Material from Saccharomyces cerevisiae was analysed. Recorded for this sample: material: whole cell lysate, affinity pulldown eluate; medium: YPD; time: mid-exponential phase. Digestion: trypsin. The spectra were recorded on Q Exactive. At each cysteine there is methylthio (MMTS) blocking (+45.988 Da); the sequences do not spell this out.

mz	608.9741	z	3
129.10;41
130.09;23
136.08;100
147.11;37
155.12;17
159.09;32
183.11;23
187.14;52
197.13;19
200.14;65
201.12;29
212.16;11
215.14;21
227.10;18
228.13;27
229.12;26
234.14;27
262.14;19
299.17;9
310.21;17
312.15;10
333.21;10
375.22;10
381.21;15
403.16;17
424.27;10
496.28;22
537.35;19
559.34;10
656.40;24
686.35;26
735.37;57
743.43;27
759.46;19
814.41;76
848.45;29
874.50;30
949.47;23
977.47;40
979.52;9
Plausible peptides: {"RPVAICAGYLSEWVSK": 0.99}
Modifications: only the fixed ones | Mass error: -3.2 ppm | Explained intensity: 58% | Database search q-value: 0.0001 | From protein: Sterol-4-alpha-carboxylate 3-dehydrogenase ERG26, decarboxylating (ERG26, P53199) | Residues: 280-295 | Organism: Saccharomyces cerevisiae | Precursor neutral mass: 1823.900 Da
Matched peaks:
129.10;41 <y1-H2O>
130.09;23 <y1-NH3>
136.08;100 <immonium Y>
147.11;37 <y1>
155.12;17 <?>
159.09;32 <immonium W>
183.11;23 <internal LS-H2O>
187.14;52 <?>
197.13;19 <internal PV>
200.14;65 <?>
201.12;29 <internal LS>
212.16;11 <?>
215.14;21 <?>
227.10;18 <?>
228.13;27 <?>
229.12;26 <?>
234.14;27 <y2>
262.14;19 <?>
299.17;9 <?>
310.21;17 <?>
312.15;10 <?>
333.21;10 <y3>
375.22;10 <?>
381.21;15 <?>
403.16;17 <internal SEW>
424.27;10 <b4>
496.28;22 <?>
537.35;19 <b5>
559.34;10 <?>
656.40;24 <?>
686.35;26 <b6>
735.37;57 <y6>
743.43;27 <?>
759.46;19 <?>
814.41;76 <b8>
848.45;29 <y7>
874.50;30 <?>
949.47;23 <a9>
977.47;40 <b9>
979.52;9 <?>